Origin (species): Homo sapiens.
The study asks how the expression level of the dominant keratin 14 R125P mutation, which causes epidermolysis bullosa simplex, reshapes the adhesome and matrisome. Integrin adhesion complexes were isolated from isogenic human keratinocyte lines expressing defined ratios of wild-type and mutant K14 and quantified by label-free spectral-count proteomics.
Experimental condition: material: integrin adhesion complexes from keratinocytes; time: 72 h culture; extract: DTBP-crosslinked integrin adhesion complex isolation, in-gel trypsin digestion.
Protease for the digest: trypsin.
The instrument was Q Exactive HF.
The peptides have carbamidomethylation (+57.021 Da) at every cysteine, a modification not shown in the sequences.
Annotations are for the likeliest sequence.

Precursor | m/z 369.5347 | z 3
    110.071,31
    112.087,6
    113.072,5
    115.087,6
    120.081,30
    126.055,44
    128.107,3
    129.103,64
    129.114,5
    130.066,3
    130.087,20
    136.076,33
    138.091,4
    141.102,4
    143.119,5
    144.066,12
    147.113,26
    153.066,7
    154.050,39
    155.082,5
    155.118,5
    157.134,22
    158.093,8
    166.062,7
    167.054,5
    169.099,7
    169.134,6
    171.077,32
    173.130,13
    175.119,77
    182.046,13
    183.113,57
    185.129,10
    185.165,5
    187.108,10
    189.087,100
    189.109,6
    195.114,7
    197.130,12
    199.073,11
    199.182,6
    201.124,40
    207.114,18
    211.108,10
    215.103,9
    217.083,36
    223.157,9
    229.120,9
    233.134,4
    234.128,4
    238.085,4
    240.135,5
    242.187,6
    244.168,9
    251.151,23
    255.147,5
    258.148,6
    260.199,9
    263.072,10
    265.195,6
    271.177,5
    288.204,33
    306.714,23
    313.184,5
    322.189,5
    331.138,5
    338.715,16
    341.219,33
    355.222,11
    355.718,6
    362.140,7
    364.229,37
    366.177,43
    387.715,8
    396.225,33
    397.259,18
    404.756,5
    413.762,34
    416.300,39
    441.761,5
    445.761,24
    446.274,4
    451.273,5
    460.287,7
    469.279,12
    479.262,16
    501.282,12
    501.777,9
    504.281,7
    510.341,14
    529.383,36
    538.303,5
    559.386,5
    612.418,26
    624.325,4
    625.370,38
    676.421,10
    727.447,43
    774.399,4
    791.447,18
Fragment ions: 112.087 imm(R-NH3), 129.114 imm(R), 158.093 y1-NH3, 175.119 y1, 189.087 a2, 199.073 b2-H2O, 217.083 b2, 265.195 y4^2, 271.177 y2-NH3, 288.204 y2, 306.714 y5-CH4SO^2, 338.715 y5^2, 362.140 int(VDM[Oxidation]), 364.229 y6-CH4SO^2, 387.715 y6-NH3^2, 396.225 y6^2, 413.762 y7-CH4SO^2, 416.300 y3, 445.761 y7^2, 501.282 y8-H2O^2, 529.383 y4, 612.418 y5-CH4SO, 676.421 y5, 727.447 y6-CH4SO, 791.447 y6
Proposed peptide: SEVDM[Oxidation]LKIR
P(correct): 0.99
Modifications: oxidation on M5 | Formula: C46H83N13O16S | Calculated mass: 1105.5801 Da | Precursor error: +1.9 ppm | Matched intensity: 39% | Cleavages seen: 7 of 8